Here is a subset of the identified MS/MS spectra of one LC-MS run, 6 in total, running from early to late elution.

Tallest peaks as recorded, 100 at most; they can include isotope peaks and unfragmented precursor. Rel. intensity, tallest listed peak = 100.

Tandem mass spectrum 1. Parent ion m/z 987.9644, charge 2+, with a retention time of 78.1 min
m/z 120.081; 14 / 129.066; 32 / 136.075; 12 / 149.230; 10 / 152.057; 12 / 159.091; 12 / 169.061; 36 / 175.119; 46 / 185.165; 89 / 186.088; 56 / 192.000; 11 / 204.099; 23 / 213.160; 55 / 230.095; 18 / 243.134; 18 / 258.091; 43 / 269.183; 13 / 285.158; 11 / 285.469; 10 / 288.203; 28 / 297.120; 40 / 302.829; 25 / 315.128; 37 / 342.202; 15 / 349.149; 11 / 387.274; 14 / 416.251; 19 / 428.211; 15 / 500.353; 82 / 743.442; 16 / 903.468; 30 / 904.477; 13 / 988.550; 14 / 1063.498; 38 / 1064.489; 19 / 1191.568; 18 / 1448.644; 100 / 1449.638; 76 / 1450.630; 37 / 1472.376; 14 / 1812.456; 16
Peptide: VLEGQPC(+57.02)QC(+57.02)C(+57.02)GADLVLR
Probability: 0.99
Explained peaks: 129.066 = int. GA, 175.119 = y1, 185.165 = a2, 186.088 = int. GQ, 213.160 = b2, 230.095 = int. PC(+57.02)-CO, 243.134 = int. LE, 258.091 = int. PC(+57.02), 288.203 = y2, 297.120 = int. EGQ-H2O, 315.128 = int. EGQ, 342.202 = b3, 387.274 = y3, 428.211 = int. LEGQ, 500.353 = y4, 743.442 = y7, 903.468 = y8, 904.477 = y8 iso1, 1063.498 = y9, 1191.568 = y10, 1448.644 = y12, 1449.638 = y12 iso1, 1450.630 = y12 iso2

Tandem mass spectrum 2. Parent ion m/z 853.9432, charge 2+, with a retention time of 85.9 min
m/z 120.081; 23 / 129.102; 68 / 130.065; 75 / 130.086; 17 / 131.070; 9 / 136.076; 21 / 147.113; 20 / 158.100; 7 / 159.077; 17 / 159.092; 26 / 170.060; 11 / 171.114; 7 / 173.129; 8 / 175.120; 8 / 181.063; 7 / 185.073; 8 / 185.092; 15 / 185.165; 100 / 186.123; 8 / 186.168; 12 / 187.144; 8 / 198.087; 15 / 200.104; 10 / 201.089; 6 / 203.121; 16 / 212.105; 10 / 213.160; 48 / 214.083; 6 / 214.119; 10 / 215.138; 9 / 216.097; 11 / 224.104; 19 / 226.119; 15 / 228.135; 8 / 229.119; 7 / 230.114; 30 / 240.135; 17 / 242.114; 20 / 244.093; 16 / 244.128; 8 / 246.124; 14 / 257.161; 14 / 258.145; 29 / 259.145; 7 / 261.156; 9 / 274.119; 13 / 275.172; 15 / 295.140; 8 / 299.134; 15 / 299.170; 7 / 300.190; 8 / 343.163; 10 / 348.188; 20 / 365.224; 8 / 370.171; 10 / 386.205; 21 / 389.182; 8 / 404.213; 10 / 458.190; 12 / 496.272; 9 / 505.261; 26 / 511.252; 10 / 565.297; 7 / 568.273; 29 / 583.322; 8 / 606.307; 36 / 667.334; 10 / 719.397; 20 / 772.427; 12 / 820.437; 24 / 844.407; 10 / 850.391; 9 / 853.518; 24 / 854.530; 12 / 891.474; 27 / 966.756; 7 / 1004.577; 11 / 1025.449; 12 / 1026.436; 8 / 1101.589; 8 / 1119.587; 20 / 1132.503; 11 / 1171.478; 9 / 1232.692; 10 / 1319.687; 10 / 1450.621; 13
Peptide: GTTQSLDLATLTTEQK
Probability: 0.99
Explained peaks: 129.102 = y1-H2O, 130.086 = y1-NH3, 147.113 = y1, 159.077 = b2, 242.114 = b3-H2O, 257.161 = y2-H2O, 258.145 = y2-NH3, 275.172 = y2, 370.171 = b4-H2O, 386.205 = y3-H2O, 404.213 = y3, 458.190 = b5-NH3, 505.261 = y4, 606.307 = y5, 719.397 = y6, 820.437 = y7, 891.474 = y8, 1004.577 = y9, 1101.589 = b11, 1119.587 = y10, 1232.692 = y11, 1319.687 = y12

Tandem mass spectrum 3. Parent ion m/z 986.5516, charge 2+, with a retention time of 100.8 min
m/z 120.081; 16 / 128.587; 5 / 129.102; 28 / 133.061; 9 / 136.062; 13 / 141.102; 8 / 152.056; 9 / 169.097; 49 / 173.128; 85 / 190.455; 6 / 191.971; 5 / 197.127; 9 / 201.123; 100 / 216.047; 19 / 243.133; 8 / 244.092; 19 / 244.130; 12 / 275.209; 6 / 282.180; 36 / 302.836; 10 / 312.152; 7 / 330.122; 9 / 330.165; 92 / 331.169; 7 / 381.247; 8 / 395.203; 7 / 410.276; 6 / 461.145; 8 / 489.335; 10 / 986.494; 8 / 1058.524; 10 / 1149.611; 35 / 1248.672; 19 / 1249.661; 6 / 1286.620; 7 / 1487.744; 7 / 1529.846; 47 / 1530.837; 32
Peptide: SLEIPAIVGTSNATETIKK
Probability: 0.90
Explained peaks: 129.102 = y1-H2O, 141.102 = int. PA-CO, 169.097 = int. PA, 173.128 = a2, 201.123 = b2, 243.133 = int. LE, 275.209 = y2, 282.180 = int. IPA, 312.152 = b3-H2O, 330.165 = b3, 331.169 = b3 iso1, 381.247 = int. PAIV, 489.335 = y4, 1149.611 = y11, 1248.672 = y12, 1529.846 = y15, 1530.837 = y15 iso1

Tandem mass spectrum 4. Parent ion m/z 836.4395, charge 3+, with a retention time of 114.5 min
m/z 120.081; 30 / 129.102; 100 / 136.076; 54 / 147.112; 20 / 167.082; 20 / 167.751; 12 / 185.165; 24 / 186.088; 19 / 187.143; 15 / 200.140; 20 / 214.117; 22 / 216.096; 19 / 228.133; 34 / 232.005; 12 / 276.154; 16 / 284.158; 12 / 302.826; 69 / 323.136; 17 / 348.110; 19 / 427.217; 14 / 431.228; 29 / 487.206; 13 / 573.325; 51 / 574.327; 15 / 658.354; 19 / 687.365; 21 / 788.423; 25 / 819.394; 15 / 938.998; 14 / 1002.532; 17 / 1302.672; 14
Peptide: KIPSVFVQYGEQETITNPTVEK
Probability: 0.90
Explained peaks: 120.081 = Imm-F, 129.102 = y1-H2O, 136.076 = Imm-Y, 147.112 = y1, 276.154 = y2, 284.158 = int. PSV, 427.217 = int. PTVE, 431.228 = int. PSVF, 573.325 = y5, 574.327 = y5 iso1, 658.354 = int. PSVFVQ, 687.365 = y6, 788.423 = y7, 1002.532 = y9

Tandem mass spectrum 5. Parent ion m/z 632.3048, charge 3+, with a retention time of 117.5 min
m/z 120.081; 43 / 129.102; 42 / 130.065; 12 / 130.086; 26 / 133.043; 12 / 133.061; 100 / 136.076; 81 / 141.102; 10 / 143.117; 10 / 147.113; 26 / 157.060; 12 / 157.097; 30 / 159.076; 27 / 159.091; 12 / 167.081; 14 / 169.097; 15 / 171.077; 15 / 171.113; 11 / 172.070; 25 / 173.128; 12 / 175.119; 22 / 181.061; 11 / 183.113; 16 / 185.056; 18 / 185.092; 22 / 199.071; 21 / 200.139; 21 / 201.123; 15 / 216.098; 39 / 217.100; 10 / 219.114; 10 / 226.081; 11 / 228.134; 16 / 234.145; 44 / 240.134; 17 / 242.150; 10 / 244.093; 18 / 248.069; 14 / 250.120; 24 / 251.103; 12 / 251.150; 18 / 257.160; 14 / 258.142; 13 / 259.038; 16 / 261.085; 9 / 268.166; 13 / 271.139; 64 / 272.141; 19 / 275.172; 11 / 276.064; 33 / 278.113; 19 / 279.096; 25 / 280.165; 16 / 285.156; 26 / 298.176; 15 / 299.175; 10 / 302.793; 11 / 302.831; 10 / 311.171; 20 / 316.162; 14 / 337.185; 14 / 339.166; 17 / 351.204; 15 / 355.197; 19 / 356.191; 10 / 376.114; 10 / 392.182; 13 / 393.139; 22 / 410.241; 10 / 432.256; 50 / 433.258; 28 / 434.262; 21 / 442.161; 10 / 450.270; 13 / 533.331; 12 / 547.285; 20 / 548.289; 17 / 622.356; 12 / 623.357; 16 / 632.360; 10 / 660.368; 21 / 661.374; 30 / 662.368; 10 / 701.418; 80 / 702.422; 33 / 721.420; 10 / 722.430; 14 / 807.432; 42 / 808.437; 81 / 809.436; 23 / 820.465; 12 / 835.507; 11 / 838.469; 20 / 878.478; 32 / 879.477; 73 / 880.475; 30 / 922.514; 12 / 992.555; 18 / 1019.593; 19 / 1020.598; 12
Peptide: DC(+57.02)NYDYLLHPAVSISK
Probability: 0.90
Explained peaks: 129.102 = y1-H2O, 130.086 = y1-NH3, 133.043 = Imm-C(cam), 136.076 = Imm-Y, 147.113 = y1, 234.145 = y2, 248.069 = a2, 276.064 = b2, 533.331 = y5, 701.418 = y7, 702.422 = y7 iso1, 820.465 = y8-H2O, 838.469 = y8

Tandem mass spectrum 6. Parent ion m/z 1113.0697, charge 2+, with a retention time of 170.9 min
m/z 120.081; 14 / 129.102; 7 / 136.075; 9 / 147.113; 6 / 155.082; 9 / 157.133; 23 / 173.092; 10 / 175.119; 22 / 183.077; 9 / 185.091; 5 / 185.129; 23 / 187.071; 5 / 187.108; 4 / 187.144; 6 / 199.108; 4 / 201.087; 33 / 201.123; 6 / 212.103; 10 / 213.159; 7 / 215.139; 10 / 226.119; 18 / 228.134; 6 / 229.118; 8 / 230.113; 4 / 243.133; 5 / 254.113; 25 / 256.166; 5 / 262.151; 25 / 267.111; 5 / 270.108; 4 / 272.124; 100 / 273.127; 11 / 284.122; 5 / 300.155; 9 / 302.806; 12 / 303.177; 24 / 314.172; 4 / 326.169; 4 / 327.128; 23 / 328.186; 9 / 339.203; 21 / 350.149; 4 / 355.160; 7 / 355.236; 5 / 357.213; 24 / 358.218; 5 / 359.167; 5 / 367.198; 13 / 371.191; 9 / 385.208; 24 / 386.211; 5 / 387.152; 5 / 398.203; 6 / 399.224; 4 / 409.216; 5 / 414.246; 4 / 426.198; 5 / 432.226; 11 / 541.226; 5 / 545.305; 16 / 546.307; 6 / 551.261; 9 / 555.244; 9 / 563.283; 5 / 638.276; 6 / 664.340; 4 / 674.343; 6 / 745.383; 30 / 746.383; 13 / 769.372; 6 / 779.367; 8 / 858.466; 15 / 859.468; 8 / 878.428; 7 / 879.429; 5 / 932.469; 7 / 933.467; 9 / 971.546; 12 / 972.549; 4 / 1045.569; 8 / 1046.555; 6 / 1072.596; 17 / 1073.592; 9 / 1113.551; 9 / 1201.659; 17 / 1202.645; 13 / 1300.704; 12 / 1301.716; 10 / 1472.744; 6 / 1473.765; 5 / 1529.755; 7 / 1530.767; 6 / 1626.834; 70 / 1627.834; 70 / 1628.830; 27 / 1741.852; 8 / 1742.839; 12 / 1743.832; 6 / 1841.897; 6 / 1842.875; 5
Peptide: EAAIVDPGGDVETLIAEIEQR
Probability: 0.99
Explained peaks: 155.082 = int. PG, 157.133 = int. AI-CO, 173.092 = a2, 175.119 = y1, 183.077 = b2-H2O, 185.129 = int. AI, 187.144 = int. TL-CO, 201.087 = b2, 201.123 = int. VE-CO, 212.103 = int. PGG, 213.159 = int. IV, 215.139 = int. TL, 229.118 = int. VE, 243.133 = int. EI, 254.113 = b3-H2O, 256.166 = int. AAI, 270.108 = int. DPG, 272.124 = b3, 273.127 = b3 iso1, 303.177 = y2, 314.172 = int. IAE, 327.128 = int. DPGG, 328.186 = int. IVD, 355.236 = int. AAIV, 357.213 = a4, 358.218 = a4 iso1, 367.198 = b4-H2O, 371.191 = int. IEQ, 385.208 = b4, 386.211 = b4 iso1, 399.224 = int. AIVD, 426.198 = int. PGGDV, 432.226 = y3, 545.305 = y4, 546.307 = y4 iso1, 555.244 = int. PGGDVE, 674.343 = y5, 745.383 = y6, 746.383 = y6 iso1, 858.466 = y7, 859.468 = y7 iso1, 971.546 = y8, 972.549 = y8 iso1, 1072.596 = y9, 1073.592 = y9 iso1, 1201.659 = y10, 1300.704 = y11, 1301.716 = y11 iso1, 1472.744 = y13, 1529.755 = y14, 1530.767 = y14 iso1, 1626.834 = y15, 1627.834 = y15 iso1, 1628.830 = y15 iso2, 1741.852 = y16

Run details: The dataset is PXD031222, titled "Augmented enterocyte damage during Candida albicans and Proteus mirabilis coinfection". The study covers Candida albicans and Proteus mirabilis HI4320. Conditions of this sample: strain: HI4320; medium: KBM cell culture medium; treatment: none (unconditioned medium); time: 5 h. Cleavage enzyme: trypsin. Which instrument? Q Exactive HF.